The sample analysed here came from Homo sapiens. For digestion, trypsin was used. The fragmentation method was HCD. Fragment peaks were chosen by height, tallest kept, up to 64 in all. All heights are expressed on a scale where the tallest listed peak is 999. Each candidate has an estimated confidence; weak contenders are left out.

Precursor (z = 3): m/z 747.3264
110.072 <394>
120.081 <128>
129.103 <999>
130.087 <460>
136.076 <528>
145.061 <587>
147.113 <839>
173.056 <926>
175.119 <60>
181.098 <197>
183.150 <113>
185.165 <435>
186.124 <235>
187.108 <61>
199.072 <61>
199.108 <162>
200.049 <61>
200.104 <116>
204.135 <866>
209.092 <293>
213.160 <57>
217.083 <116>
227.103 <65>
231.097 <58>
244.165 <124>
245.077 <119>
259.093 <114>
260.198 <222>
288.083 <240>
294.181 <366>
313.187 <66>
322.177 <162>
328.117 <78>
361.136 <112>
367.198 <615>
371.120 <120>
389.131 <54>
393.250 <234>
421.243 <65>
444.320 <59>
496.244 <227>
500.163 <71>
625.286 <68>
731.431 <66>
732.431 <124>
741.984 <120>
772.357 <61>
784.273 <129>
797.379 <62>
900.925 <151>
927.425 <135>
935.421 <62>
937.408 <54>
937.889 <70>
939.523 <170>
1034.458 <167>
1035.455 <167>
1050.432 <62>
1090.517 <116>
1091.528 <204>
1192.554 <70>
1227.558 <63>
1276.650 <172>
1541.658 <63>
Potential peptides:
  [+43.0058]-EDTEEHHLRDYFEEYGK	0.99
Mods: carbamylation on the N-terminus
Share of listed intensity explained: 64%
Taxon: Homo sapiens
Measured neutral mass: 2238.957 Da
Residues the ladder does not order: H7-R9
Peak identities:
- Imm-H, 110.072
- Imm-F, 120.081
- y1-H2O, 129.103
- y1-NH3, 130.087
- Imm-Y, 136.076
- a1, 145.061
- y1, 147.113
- b1, 173.056
- y2-H2O, 186.124
- y2-NH3, 187.108
- int(DT-H2O), 199.072
- y2, 204.135
- int(DT), 217.083
- int(TE), 231.097
- int(EE), 259.093
- b2, 288.083
- a3, 361.136
- y3, 367.198
- b3-H2O, 371.120
- b3, 389.131
- y4, 496.244
- b4-H2O, 500.163
- y5, 625.286
- y6, 772.357
- b6, 784.273
- y12 2+, 797.379
- y7, 935.421
- y16 2+, 1034.458
- y8, 1050.432